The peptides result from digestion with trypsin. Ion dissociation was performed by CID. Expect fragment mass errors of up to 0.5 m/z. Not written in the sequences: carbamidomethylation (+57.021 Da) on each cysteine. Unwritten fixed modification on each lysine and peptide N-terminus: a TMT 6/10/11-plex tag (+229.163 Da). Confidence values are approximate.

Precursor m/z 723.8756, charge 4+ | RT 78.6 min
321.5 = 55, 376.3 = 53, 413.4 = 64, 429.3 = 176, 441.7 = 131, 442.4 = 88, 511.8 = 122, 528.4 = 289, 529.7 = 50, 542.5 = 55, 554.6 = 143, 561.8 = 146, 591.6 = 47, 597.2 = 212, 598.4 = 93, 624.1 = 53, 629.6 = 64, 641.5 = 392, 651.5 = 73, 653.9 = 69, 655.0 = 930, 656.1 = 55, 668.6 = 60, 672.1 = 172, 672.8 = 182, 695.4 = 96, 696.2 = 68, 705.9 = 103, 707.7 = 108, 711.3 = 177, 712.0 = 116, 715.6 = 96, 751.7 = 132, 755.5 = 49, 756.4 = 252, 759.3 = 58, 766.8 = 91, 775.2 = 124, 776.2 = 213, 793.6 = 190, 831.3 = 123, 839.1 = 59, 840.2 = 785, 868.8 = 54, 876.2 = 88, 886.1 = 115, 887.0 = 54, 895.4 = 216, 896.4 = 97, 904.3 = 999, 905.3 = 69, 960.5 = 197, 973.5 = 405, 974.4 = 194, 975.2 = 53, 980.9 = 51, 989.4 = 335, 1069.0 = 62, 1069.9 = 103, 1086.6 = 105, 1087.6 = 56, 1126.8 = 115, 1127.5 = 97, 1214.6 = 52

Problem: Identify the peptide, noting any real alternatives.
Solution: AQVLDCGLQEQLWPHMESLRPR, almost certain

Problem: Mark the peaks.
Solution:
561.8 → y9 2+
655.0 → y10 2+ +W
711.3 → y11 2+ +L
840.2 → y13 2+ +EQ
904.3 → y14 2+ +Q
960.5 → y15 2+ +L
989.4 → y16 2+ +G
1126.8 → y18 2+ +DC
751.7 → y18 3+
429.3 → b2 +AQ
528.4 → b3 +V
641.5 → b4 +L
756.4 → b5 +D
973.5 → b7 +CG
1086.6 → b8 +L
1214.6 → b9 +Q
886.1 → b13 2+
974.4 → b7 M+1
1087.6 → b8 M+1

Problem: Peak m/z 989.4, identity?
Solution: Identity of m/z 989.4: y16 2+ - the last 16 residues (GLQEQLWPHMESLRPR), charge 2+.

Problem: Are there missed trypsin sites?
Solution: Count: 0.

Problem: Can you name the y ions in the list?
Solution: y9, y10, y11, y13, y14, y15, y16 and y18.

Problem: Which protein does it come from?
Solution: Inositol-3-phosphate synthase 1 (Isyna1, Q9JHU9, Mus musculus), residues 154 to 175.